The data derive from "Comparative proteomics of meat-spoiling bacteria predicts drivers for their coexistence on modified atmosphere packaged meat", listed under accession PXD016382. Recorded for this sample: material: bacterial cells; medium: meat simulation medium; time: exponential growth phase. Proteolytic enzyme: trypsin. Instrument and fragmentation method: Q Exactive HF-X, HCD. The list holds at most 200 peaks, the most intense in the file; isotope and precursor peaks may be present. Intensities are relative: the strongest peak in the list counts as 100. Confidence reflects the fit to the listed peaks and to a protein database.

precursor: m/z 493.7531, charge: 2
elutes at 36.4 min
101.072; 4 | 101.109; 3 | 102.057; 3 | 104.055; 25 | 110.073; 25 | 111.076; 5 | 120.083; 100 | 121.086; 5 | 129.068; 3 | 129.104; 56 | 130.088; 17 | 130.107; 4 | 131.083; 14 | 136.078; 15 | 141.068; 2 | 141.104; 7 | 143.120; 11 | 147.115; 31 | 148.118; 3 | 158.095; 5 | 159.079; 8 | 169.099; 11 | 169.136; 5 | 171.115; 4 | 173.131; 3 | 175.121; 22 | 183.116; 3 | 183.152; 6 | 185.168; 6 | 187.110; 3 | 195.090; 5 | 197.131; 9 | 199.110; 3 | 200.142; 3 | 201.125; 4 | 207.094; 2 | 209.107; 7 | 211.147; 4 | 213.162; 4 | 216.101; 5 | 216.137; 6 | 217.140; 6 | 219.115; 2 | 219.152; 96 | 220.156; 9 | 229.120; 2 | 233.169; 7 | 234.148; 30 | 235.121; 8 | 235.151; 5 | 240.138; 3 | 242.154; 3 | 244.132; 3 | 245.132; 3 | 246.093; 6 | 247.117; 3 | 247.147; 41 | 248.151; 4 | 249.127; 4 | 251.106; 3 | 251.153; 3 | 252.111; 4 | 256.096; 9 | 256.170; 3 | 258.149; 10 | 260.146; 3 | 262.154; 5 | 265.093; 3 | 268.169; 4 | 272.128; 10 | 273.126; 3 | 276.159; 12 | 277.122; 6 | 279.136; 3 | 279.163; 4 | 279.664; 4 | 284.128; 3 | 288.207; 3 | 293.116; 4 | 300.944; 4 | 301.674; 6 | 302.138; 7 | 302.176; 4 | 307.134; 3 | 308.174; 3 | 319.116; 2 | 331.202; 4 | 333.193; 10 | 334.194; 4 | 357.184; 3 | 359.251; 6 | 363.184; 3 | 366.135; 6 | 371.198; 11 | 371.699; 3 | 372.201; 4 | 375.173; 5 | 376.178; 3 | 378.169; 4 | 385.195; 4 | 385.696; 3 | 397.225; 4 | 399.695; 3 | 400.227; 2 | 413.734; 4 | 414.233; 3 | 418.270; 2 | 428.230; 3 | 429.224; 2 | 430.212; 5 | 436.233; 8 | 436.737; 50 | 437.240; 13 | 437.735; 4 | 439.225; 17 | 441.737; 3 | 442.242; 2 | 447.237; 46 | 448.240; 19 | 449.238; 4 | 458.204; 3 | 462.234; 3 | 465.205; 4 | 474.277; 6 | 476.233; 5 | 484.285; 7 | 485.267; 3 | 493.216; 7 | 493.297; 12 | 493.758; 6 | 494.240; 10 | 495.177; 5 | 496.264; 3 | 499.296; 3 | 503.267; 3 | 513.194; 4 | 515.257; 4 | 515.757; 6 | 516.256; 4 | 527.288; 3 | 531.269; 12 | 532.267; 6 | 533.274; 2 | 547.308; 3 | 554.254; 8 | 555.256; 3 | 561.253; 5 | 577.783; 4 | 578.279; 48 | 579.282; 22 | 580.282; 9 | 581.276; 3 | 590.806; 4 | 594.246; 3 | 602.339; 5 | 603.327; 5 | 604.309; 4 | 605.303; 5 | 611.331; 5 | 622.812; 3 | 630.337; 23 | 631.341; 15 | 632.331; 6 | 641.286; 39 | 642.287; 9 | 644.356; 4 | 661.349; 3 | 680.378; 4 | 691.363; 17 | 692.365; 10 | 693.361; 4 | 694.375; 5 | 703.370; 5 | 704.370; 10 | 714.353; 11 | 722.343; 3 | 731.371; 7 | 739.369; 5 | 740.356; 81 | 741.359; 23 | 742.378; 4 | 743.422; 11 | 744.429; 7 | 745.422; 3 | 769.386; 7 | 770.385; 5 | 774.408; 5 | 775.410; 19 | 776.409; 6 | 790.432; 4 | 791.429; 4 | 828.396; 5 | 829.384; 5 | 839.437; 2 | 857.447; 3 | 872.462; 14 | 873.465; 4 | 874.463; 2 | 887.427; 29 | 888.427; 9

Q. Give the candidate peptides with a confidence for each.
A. {"VFVSDYEK": "confident, 99%"}

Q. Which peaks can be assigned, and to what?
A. 120.08 is imm(F), 219.15 is a2, 740.36 is y6, 129.10 is y1-H2O, 247.15 is b2, 641.29 is y5, 147.12 is y1, 887.43 is y7, 741.36 is y6 isotope, 130.09 is y1-NH3, 439.23 is y3, 136.08 is imm(Y), 276.16 is y2, 258.15 is y2-H2O, 220.16 is a2 isotope, 888.43 is y7 isotope, 642.29 is y5 isotope, 554.25 is y4, 302.14 is int. VSD, 366.14 is int. SDY, 121.09 is imm(F) isotope, 495.18 is int. SDYE, 465.21 is int. VSDY, 248.15 is b2 isotope, 130.11 is y1-H2O isotope, 102.06 is imm(E), 284.13 is int. VSD-H2O, 722.34 is y6-H2O, 148.12 is y1 isotope, 101.11 is imm(K), 555.26 is y4 isotope